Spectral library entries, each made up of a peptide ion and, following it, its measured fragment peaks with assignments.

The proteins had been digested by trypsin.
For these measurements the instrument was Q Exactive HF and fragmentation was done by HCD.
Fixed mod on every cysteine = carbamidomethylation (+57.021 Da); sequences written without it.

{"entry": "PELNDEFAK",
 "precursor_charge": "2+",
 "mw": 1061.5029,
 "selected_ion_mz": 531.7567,
 "mz": [110.072, 120.081, 129.103, 130.087, 136.076, 143.119, 147.077, 147.114, 157.134, 159.092, 170.061, 175.119, 183.113, 185.131, 185.165, 186.125, 187.088, 189.087, 197.129, 199.108, 199.181, 200.141, 201.124, 204.136, 212.105, 213.160, 215.141, 216.138, 217.082, 218.150, 227.103, 228.137, 230.080, 230.116, 245.080, 260.163, 261.157, 288.204, 340.189, 343.162, 358.210, 359.120, 365.220, 392.144, 454.205, 472.208, 494.263, 506.189, 561.279, 569.255, 591.286, 601.247, 609.288, 698.293, 707.357, 723.328, 724.340, 748.374, 836.416, 845.493, 894.472, 947.448, 948.431, 965.458],
 "intensity": [75, 466, 330, 174, 129, 206, 272, 412, 97, 174, 489, 167, 73, 81, 357, 69, 206, 146, 87, 1000, 117, 120, 92, 67, 73, 202, 78, 79, 106, 342, 886, 135, 116, 62, 61, 117, 82, 153, 95, 71, 120, 157, 319, 67, 67, 135, 236, 97, 60, 134, 64, 74, 148, 91, 60, 366, 184, 75, 806, 99, 114, 115, 83, 664],
 "ion": ["", "F immonium", "y1-H2O", "y1-NH3", "", "", "", "y1", "", "", "", "", "", "", "", "", "", "", "", "a2", "", "y2-H2O", "y2-NH3", "", "", "", "", "", "", "y2", "b2", "", "internal ND", "", "", "", "", "", "b3", "internal LND", "", "internal NDE", "y3", "internal DEF", "", "", "y4", "internal NDEF", "", "b5", "y5-H2O", "", "y5", "b6", "", "y6", "", "", "y7", "", "", "y8-H2O", "y8-NH3", "y8"]}
How sure: high, 99%